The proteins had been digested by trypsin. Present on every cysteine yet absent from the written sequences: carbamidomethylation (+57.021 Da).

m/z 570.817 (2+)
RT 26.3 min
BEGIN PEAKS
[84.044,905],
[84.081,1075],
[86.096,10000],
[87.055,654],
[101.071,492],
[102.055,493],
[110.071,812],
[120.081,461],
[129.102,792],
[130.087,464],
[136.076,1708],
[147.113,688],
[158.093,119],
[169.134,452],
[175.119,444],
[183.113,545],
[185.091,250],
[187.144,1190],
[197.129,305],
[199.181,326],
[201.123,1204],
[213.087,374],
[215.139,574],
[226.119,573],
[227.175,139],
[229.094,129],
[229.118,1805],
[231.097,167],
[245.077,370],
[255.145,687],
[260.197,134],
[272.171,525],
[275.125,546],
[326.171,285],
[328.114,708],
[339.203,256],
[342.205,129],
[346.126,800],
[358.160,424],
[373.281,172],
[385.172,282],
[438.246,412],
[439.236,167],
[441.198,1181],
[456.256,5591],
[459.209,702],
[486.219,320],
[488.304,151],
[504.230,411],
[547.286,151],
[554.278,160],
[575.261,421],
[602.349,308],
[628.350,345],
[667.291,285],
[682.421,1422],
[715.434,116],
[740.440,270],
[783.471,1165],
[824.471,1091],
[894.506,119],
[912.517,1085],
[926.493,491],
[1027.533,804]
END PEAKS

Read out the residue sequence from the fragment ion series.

A neutral mass of 1139.619 Da follows from the precursor at m/z 570.817 with charge 2+.

y ladder, starting at 19.018 for water plus a proton, read from the C-terminus:
y1 175.119: +156.101 = R
y2 272.171: +97.052 = P
y4 456.256: +184.085 = possibly P + S (order not shown)
y6 682.421: +226.165 = perhaps L/I + L/I
y7 783.471: +101.050 = T
y8 912.517: +129.046 = E
y9 1027.533: +115.016 = D
Last y ion to MH+: 113.09 = L/I

Start at 1.007 (a proton) and follow the b series from the N-terminus:
b2 229.118: +228.111 = possibly D + L/I, or E + V, or M + P (order not shown)
b3 358.160: +129.042 = E
b4 459.209: +101.049 = T

These steps get as far as LDET[gap 226.165][gap 184.085]PR, leaving the gaps open. L is written for L/I.

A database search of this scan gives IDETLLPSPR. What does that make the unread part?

Gap 226.165 -> LL (226.168)
Gap 184.085 -> PS (184.085)
Its calculated mass is 1139.619 Da, and the precursor gives 1139.619.

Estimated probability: 99%
Peak assignments: 84.04 immonium E-H2O, 86.10 immonium L/I, 102.06 immonium E, 158.09 y1-NH3, 175.12 y1, 185.09 int(PS), 187.14 int(TL-CO), 197.13 int(TL-H2O), 199.18 int(LL-CO), 201.12 a2, 213.09 int(ET-H2O), 215.14 int(TL), 227.18 int(LL), 229.12 b2, 231.10 int(ET), 245.08 int(DE), 255.15 y2-NH3, 272.17 y2, 328.11 int(DET-H2O), 346.13 int(DET), 358.16 b3, 438.25 y4-H2O, 441.20 b4-H2O, 456.26 y4, 459.21 b4, 554.28 b5-H2O, 682.42 y6, 783.47 y7, 894.51 y8-H2O, 912.52 y8, 1027.53 y9